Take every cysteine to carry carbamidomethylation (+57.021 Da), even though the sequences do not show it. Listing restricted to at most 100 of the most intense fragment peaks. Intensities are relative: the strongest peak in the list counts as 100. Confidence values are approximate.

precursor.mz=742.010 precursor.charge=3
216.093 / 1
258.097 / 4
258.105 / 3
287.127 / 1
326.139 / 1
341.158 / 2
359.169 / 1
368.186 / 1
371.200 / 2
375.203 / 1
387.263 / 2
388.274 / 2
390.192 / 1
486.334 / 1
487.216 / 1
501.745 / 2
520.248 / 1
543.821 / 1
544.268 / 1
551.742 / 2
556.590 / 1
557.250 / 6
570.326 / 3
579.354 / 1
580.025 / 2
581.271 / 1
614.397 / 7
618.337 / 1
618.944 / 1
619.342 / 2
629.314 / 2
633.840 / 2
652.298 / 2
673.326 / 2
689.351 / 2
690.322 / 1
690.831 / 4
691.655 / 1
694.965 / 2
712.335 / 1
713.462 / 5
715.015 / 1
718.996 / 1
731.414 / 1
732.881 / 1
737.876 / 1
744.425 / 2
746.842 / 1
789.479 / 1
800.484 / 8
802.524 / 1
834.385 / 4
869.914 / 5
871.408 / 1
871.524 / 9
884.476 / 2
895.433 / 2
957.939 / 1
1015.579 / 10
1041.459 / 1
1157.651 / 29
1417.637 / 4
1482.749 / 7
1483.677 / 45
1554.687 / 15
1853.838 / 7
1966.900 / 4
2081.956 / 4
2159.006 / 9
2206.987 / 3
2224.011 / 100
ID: AADLDAIHDTVHEM(ox)AKDEAR
P(correct): 99%
Modifications: oxidation on M14
Chemical formula: C91H146N28O35S
Monoisotopic mass: 2223.0226 Da
Matched intensity: 44%
Cleavages seen: 10 of 19
Neutral mass: 2223.008 Da
Explained peaks:
parent 2224.011
y13 1554.687
y16 1853.838
b6 557.250
y15^2 869.914
y18 2081.956
y14^2 834.385
y17 1966.900
y12 1417.637
b3 258.105
y9^2 551.742
y6 689.351
y3 375.203
y18^2 1041.459

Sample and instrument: Digestion was done with trypsin.